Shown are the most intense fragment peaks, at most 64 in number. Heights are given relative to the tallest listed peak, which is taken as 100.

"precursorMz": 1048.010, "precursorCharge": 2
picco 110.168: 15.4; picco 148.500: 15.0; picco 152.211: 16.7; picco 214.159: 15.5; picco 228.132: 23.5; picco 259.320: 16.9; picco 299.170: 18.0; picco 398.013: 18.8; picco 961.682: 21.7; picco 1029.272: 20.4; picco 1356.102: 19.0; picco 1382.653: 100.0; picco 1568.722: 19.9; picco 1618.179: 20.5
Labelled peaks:
1382.653  y17
1568.722  y19
228.132  b2
299.170  b3
Best match: NLAVEGEPAAAAAAAGGGGEGAQR
Assignment confidence: 60%

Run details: Organism: Oryza sativa. Conditions of this sample: material: etiolated seedlings; treatment: ethylene; dose: 10 μL/L; time: 8 h ethylene, 2-day-old seedlings; extract: GFP-Trap immunoprecipitation. Proteolysis was carried out with trypsin. Spectra from Q Exactive.